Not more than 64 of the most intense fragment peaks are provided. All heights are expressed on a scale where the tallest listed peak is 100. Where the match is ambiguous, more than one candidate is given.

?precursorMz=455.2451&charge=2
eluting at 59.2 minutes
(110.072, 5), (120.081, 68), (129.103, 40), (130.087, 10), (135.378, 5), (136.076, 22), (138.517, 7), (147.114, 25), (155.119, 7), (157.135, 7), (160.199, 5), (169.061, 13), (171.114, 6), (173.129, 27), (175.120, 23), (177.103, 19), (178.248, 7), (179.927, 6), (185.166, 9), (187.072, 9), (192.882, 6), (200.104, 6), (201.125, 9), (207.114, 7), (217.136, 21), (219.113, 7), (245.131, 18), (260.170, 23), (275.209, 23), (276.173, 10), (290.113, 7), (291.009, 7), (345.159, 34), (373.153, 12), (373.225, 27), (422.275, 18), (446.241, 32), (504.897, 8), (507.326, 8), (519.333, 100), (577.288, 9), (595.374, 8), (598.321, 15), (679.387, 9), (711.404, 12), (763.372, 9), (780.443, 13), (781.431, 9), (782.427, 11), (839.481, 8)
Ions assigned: 147.114 is y1, 275.209 is y2, 422.275 is y3, 519.333 is y4, 260.170 is y4^2, 780.443 is y7, 187.072 is b2, 763.372 is b7, 129.103 is y1-H2O, 130.087 is y1-NH3, 169.061 is b2-H2O, 373.153 is b4-H2O, 446.241 is prec-H2O^2, 217.136 is internal FP-CO, 245.131 is internal FP, 276.173 is internal FK, 373.225 is internal PFK, 120.081 is imm(F)
Match: EGGFPFKK
P(correct): 0.99
Other contenders: none
Formula: C44H64N10O11
Calculated monoisotopic mass: 908.4756 Da
Precursor mass error: +0.0 ppm
Explained intensity: 58%
Bond coverage: 6 of 7
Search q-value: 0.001
Protein: Galectin (lec-4, Q9GNP5)
Protein positions: 220-227
Organism: Caenorhabditis elegans
Measured neutral mass: 908.476 Da
Residues the ladder does not order: G3-F4

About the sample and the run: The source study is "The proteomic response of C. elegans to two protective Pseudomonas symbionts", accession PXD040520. The sample originates from Caenorhabditis elegans. Conditions of this sample: material: whole body; genotype: wild type; treatment: Pseudomonas lurida MYb11; time: 12 h post L4 (young adult); medium: peptone-free medium plates. The protease here was trypsin. Note that the data were acquired on Orbitrap Fusion Lumos with HCD fragmentation.